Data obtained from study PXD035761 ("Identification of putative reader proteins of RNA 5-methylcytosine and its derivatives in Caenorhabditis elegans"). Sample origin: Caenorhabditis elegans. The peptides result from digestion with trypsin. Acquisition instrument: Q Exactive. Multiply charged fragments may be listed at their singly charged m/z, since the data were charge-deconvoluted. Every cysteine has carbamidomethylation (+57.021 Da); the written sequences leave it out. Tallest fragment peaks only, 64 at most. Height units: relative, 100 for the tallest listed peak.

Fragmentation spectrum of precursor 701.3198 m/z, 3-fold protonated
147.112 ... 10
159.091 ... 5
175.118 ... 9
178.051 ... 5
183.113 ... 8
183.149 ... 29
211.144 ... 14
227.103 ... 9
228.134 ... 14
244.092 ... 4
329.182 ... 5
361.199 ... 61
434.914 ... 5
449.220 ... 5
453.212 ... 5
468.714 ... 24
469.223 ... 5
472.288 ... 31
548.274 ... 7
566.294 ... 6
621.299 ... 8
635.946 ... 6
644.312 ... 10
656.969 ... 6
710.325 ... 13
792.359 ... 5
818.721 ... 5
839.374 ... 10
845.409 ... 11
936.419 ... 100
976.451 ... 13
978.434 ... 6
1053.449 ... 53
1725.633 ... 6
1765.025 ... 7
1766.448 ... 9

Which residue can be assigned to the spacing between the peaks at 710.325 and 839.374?
Observed 129.049, residue mass 129.043, matched to glutamate (E).

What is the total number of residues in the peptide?
Peptide length = 17 residues.

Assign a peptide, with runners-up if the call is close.
- HDVTINEEDLPESFDWR | near certain, 99%

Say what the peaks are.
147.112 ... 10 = unknown
159.091 ... 5 = imm. W
175.118 ... 9 = y1
178.051 ... 5 = unknown
183.113 ... 8 = unknown
183.149 ... 29 = int(LP-CO)
211.144 ... 14 = int(LP)
227.103 ... 9 = int(PE)
228.134 ... 14 = int(IN)
244.092 ... 4 = int(NE)
329.182 ... 5 = int(TIN)
361.199 ... 61 = y2
434.914 ... 5 = unknown
449.220 ... 5 = unknown
453.212 ... 5 = b4
468.714 ... 24 = y7++
469.223 ... 5 = unknown
472.288 ... 31 = unknown
548.274 ... 7 = unknown
566.294 ... 6 = b5
621.299 ... 8 = unknown
635.946 ... 6 = unknown
644.312 ... 10 = unknown
656.969 ... 6 = unknown
710.325 ... 13 = y5
792.359 ... 5 = b7-NH3
818.721 ... 5 = unknown
839.374 ... 10 = y6
845.409 ... 11 = unknown
936.419 ... 100 = y7
976.451 ... 13 = unknown
978.434 ... 6 = unknown
1053.449 ... 53 = b9
1725.633 ... 6 = unknown
1765.025 ... 7 = unknown
1766.448 ... 9 = unknown